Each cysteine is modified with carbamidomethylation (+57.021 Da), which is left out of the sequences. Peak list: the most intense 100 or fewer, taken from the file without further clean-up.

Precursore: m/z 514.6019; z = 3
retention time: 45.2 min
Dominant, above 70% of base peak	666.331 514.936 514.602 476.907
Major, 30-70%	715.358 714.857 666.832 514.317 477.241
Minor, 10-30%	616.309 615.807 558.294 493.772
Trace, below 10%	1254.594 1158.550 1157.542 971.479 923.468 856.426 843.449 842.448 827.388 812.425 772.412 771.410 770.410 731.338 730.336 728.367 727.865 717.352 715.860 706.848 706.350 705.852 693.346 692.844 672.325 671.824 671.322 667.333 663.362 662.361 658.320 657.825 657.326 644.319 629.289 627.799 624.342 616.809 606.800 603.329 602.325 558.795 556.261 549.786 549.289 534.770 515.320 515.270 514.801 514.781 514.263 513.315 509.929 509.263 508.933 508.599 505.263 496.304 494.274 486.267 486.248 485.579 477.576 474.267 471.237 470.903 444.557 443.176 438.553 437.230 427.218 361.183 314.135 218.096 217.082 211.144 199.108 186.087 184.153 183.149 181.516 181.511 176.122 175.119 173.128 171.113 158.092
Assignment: LPTDEIRDQLGER (secure, 99%)
Formula: C64H108N20O24
Mass error: -0.4 ppm
Matched intensity: 89%
Observed mass: 1540.784 Da
Residues the ladder does not order: G11-E12
Explained peaks: 158.092 y1-NH3, 171.113 int LG, 175.119 y1, 176.122 y1 iso1, 183.149 a2, 184.153 a2 iso1, 199.108 int PT, 211.144 b2, 217.082 int TD, 314.135 int PTD, 361.183 y3, 427.218 b4, 437.230 y7^2+, 443.176 int PTDE, 444.557 y11^3+, 474.267 y4, 476.907 y12^3+, 477.241 y12^3+ iso1, 477.576 y12^3+ iso2, 493.772 y8^2+, 494.274 y8^2+ iso1, 508.599 parent-H2O^3+, 508.933 parent-H2O^3+ iso1, 509.263 parent-H2O^3+ iso2, 514.263 int DEIR, 514.602 parent^3+, 514.936 parent^3+ iso1, 515.270 parent^3+ iso2, 534.770 b9^2+, 549.289 y9-H2O^2+, 549.786 y9-H2O^2+ iso1, 556.261 b5, 558.294 y9^2+, 558.795 y9^2+ iso1, 602.325 y5, 603.329 y5 iso1, 606.800 y10-H2O^2+, 615.807 y10^2+, 616.309 y10^2+ iso1, 616.809 y10^2+ iso2, 657.326 y11-H2O^2+, 657.825 y11-H2O^2+ iso1, 666.331 y11^2+, 666.832 y11^2+ iso1, 667.333 y11^2+ iso2, 705.852 y12-H2O^2+, 706.350 y12-H2O^2+ iso1, 706.848 y12-H2O^2+ iso2, 714.857 y12^2+, 715.358 y12^2+ iso1, 715.860 y12^2+ iso2, 717.352 y6, 856.426 y7-NH3

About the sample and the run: Organism of origin: Chlamydomonas reinhardtii. Conditions of this sample: strain: CC-4422 (dhc1b-3, mt+); genotype: dhc1b-3 temperature-sensitive dynein-2 heavy chain mutant; material: cilia; treatment: 34 °C for 10 hours, in situ DSSO cross-linking; medium: Tris-acetate-phosphate (TAP); extract: DSSO cross-linked peptides, size exclusion chromatography fraction; fraction: SEC B12. Cleaved with trypsin. Measurements were performed with Orbitrap Eclipse as the instrument.